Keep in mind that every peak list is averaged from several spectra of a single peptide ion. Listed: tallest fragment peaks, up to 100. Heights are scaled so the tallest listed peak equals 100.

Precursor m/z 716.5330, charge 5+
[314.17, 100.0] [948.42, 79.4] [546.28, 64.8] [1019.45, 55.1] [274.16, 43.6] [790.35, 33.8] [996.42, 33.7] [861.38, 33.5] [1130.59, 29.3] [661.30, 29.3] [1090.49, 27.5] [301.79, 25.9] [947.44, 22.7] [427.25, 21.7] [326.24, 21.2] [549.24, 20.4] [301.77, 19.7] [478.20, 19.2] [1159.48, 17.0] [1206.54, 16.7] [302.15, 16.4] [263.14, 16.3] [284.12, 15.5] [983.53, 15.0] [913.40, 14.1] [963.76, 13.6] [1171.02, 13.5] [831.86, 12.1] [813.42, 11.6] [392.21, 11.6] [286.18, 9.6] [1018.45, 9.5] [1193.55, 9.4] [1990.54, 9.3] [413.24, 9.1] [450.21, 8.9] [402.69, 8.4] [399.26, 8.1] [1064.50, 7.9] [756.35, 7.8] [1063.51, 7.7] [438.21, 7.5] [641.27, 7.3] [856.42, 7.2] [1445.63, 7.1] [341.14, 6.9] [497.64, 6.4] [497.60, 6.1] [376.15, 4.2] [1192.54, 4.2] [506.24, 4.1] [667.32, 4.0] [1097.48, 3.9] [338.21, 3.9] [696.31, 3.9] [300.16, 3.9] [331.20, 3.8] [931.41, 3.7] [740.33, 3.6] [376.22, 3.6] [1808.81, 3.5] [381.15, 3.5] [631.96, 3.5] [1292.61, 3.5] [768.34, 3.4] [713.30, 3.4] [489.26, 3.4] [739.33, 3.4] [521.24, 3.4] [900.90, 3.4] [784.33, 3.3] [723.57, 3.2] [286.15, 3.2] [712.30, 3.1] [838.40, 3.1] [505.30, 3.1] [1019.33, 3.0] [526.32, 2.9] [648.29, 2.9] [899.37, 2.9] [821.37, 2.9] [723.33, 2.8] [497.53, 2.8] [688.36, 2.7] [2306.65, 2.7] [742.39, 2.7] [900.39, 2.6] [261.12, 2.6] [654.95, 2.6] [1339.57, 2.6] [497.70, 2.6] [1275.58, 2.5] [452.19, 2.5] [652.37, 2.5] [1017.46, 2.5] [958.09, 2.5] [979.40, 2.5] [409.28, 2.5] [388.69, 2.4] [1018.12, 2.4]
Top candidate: AEIIVYPDAGHAFN[+0.9840]ADYRPSYHAASAEDGWQR [99%]
Elemental formula: C160H224N44O51
Calculated mass: 3577.6287 Da
Bond coverage: 14 of 31
Protein: Putative carboxymethylenebutenolidase (ysgA, P56262)
Residues: 226-257
Taxon: Escherichia coli
Fragment assignments: 261.12 (internal-YP); 263.14 (internal-VY); 284.12 (internal-PDA); 286.15 (y2-NH3); 286.18 (a3); 314.17 (b3); 326.24 (internal-IIV); 341.14 (internal-PDAG); 376.15 (internal-YPD); 376.22 (internal-IVY); 381.15 (internal-DAGH); 399.26 (a4); 427.25 (b4); 478.20 (internal-PDAGH); 489.26 (y3); 506.24 (internal-ADYR); 526.32 (b5); 546.28 (y4); 549.24 (internal-PDAGHA); 631.96 (y16+++); 661.30 (y5); 739.33 (y13++); 790.35 (y6); 861.38 (y7); 947.44 (y16++); 948.42 (y8); 1018.45 (y27+++); 1019.45 (y9); 1090.49 (y10); 1193.55 (parent+++); 1445.63 (y26++)

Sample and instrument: The sample derives from Escherichia coli. Tandem mass spectra were obtained by HCD.